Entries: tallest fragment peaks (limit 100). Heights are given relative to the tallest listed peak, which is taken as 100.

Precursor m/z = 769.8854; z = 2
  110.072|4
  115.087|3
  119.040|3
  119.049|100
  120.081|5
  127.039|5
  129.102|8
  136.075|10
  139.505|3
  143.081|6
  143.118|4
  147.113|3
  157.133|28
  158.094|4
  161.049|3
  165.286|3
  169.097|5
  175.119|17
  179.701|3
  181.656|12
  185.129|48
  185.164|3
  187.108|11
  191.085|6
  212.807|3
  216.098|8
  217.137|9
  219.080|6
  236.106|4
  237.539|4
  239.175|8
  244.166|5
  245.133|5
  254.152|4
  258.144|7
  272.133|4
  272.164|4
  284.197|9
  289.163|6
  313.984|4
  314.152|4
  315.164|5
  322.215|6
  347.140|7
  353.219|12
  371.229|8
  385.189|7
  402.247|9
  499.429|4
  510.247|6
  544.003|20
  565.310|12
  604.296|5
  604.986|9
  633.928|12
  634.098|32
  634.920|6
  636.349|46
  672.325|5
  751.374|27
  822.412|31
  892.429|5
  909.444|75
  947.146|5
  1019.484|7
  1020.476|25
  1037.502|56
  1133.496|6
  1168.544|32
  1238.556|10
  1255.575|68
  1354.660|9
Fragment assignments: 136.075 = imm(Y) | 157.133 = a2 | 158.094 = y1-17 | 169.097 = VS-18 internal | 175.119 = y1 | 185.129 = b2 | 187.108 = VS internal | 191.085 = SM-28 internal | 216.098 = QS internal | 219.080 = SM internal | 258.144 = AVS internal | 272.133 = y2-17 | 284.197 = b3 | 289.163 = y2 | 347.140 = SMQ internal | 353.219 = b4-18 | 371.229 = b4 | 402.247 = y3 | 510.247 = y9-18^2 | 565.310 = y4 | 636.349 = y5 | 751.374 = y6 | 822.412 = y7 | 909.444 = y8 | 1019.484 = y9-18 | 1020.476 = y9-17 | 1037.502 = y9 | 1168.544 = y10 | 1238.556 = y11-17 | 1255.575 = y11
Rank 1: LAVSMQSADAYLNR (very strong)
Mods: none
Backbone bonds with an ion: 12 of 13
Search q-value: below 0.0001
Source protein: Uncharacterized protein Rv3778c (Rv3778c, P9WQ67)
Precursor neutral mass: 1537.756 Da

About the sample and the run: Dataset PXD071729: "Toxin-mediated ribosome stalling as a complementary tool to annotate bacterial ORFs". Sample species: Mycobacterium tuberculosis H37Rv. Proteins were digested with trypsin. Spectrometer: Orbitrap Eclipse.